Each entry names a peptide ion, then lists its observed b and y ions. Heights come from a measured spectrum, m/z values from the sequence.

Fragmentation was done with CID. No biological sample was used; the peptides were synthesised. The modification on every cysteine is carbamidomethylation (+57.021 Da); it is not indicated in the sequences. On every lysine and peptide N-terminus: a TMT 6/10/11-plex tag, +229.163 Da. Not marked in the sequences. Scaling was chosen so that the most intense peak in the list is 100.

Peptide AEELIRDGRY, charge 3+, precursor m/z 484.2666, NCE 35
785.461  2 <b5+>
672.377  6 <b4+>
635.359  2 <b9++>
559.292  9 <b3+>
557.309  2 <b8++>
528.798  21 <b7++>
511.275  8 <y8++>
510.231  4 <y4+>
471.285  4 <b6++>
446.754  9 <y7++>
430.250  100 <b2+>
395.204  14 <y3+>
390.212  3 <y6++>
301.207  2 <b1+>
182.081  1 <y1+>

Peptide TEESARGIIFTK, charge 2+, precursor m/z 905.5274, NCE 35
1479.837  10 <y11+>
1434.779  19 <b11+>
1350.794  16 <y10+>
1333.731  22 <b10+>
1221.752  22 <y9+>
1186.663  32 <b9+>
1134.720  10 <y8+>
1073.579  19 <b8+>
1063.682  10 <y7+>
960.495  6 <b7+>
907.581  13 <y6+>
850.560  10 <y5+>
747.372  14 <b5+>
740.422  11 <y11++>
737.476  35 <y4+>
717.893  11 <b11++>
676.335  100 <b4+>
667.369  14 <b10++>
624.392  54 <y3+>
611.379  49 <y9++>
593.835  5 <b9++>
589.303  25 <b3+>
567.863  6 <y8++>
537.293  3 <b8++>
532.345  5 <y7++>
477.323  29 <y2+>
460.260  17 <b2+>
376.276  38 <y1+>
331.218  10 <b1+>

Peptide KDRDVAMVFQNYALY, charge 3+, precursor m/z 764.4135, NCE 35
1055.580  17 <b14++>
999.038  100 <b13++>
963.519  24 <b12++>
881.987  29 <b11++>
824.966  8 <b10++>
687.402  14 <b8++>
643.309  65 <y5+>
637.868  6 <b7++>
487.295  4 <b4++>
351.731  1 <b2++>
295.165  3 <y2+>

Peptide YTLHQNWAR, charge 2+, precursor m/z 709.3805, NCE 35
1243.642  29 <b8+>
1172.605  14 <b7+>
1025.528  100 <y8+>
986.526  36 <b6+>
924.480  50 <y7+>
872.483  57 <b5+>
811.396  86 <y6+>
744.424  57 <b4+>
674.337  64 <y5+>
622.325  50 <b8++>
607.365  50 <b3+>
586.806  36 <b7++>
546.278  29 <y4+>
513.267  7 <y8++>
494.281  71 <b2+>
493.766  57 <b6++>
436.745  21 <b5++>
432.235  14 <y3+>
393.234  36 <b1+>

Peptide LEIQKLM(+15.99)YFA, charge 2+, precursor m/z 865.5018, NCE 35
1387.749  4 <y9+>
1330.817  4 <b7+>
1258.707  4 <y8+>
1183.781  6 <b6+>
1145.623  5 <y7+>
1070.697  5 <b5+>
1017.564  4 <y6+>
820.978  100 <b9++>
747.444  43 <b8++>
713.440  9 <b4+>
694.378  2 <y9++>
665.912  27 <b7++>
660.306  3 <y5+>
592.394  26 <b6++>
585.381  5 <b3+>
547.222  2 <y4+>
535.852  9 <b5++>
472.297  13 <b2+>
400.187  2 <y3+>
343.254  6 <b1+>